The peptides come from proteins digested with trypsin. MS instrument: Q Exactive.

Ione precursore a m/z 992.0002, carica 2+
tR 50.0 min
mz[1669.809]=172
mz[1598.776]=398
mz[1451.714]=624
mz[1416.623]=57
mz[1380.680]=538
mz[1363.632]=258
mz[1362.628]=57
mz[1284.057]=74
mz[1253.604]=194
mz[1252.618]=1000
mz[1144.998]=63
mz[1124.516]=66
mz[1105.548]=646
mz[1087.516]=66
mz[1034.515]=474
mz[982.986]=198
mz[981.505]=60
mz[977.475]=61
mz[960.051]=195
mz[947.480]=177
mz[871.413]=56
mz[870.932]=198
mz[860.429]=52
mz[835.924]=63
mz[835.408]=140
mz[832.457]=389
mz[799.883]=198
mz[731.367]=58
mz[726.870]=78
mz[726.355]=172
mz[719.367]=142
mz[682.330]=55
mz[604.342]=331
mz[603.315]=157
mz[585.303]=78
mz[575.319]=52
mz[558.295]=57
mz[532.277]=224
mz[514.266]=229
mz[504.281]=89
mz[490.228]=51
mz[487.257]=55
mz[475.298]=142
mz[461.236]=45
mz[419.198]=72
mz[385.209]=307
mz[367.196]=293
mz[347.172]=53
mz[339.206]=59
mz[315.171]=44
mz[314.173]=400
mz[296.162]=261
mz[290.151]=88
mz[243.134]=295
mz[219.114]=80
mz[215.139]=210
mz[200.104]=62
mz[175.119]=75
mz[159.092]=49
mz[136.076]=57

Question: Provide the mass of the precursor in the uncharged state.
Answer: 1981.986 Da, calculated as (m/z − 1.00728) × 2.

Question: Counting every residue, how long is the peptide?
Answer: Peptide length = 18 residues.

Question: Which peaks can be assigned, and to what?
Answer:
200.104  AQ internal
215.139  a2
219.114  AF internal
243.134  b2
290.151  AAF internal
296.162  b3-H2O
314.173  b3
347.172  FAQ internal
367.196  b4-H2O
385.209  b4
475.298  y4
504.281  a5
514.266  b5-H2O
532.277  b5
575.319  a6
585.303  b6-H2O
603.315  b6
604.342  y5
682.330  y12-NH3²⁺
719.367  y6
726.355  y13²⁺
731.367  b7
799.883  y14²⁺
832.457  y7
835.408  y15²⁺
860.429  b8-H2O
870.932  y16²⁺
947.480  y8
982.986  precursor-H2O²⁺
1034.515  y9
1105.548  y10
1252.618  y11
1362.628  b13-NH3
1363.632  y12-NH3
1380.680  y12
1451.714  y13
1598.776  y14
1669.809  y15

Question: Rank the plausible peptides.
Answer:
#1 ELAAFAQFASDLDEATRK, probability 0.99

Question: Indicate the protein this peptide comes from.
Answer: ATP synthase subunit alpha (atpA, A0AA88ZC54, Burkholderia cepacia), residues 402 to 419 (shared; other genes: 1).

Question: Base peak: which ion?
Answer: mz=1252.618; ion=y11; description=the last 11 residues (FASDLDEATRK), charge 1+

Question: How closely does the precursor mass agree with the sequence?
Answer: The theoretical value, m/z 991.9945, yields a relative error of +5.7 ppm.

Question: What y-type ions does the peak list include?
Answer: y4, y5, y6, y7, y8, y9, y10, y11, y12, y13, y14, y15 and y16.